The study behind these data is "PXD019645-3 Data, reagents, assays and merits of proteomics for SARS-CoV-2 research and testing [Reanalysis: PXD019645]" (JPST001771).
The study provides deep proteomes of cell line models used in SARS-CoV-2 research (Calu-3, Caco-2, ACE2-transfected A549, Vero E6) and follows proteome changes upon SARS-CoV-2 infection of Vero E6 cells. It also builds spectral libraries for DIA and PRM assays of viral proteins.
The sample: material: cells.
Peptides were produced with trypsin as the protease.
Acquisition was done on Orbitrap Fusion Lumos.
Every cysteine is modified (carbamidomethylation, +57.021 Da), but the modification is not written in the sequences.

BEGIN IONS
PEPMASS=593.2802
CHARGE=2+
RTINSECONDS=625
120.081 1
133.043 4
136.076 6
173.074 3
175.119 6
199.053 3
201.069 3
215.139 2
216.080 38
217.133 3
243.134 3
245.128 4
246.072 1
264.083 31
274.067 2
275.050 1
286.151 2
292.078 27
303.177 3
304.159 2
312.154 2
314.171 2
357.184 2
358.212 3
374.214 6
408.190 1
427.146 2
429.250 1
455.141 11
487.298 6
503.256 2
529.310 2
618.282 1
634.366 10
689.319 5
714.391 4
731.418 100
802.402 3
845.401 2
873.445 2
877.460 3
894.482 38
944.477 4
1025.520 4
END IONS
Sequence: CMYPFIAQR - very strong, 99%
PTMs: only the fixed ones; Elemental formula: C53H80N14O13S2; Mass error: -1.0 ppm; Bond coverage: 8 of 8; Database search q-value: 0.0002; Precursor neutral mass: 1184.546 Da; Order not fixed by the main ion series: none
Annotated peaks: 120.08 is imm. F; 133.04 is a1+; 136.08 is imm. Y; 175.12 is y1+; 217.13 is internal PF-CO; 245.13 is internal PF; 264.08 is a2+; 274.07 is b2-H2O+; 286.15 is y2-NH3+; 292.08 is b2+; 303.18 is y2+; 357.18 is y3-NH3+; 358.21 is internal PFI; 374.21 is y3+; 408.19 is internal YPF; 427.15 is a3+; 429.25 is internal PFIA; 455.14 is b3+; 487.30 is y4+; 634.37 is y5+; 714.39 is y6-NH3+; 731.42 is y6+; 877.46 is y7-NH3+; 894.48 is y7+; 1025.52 is y8+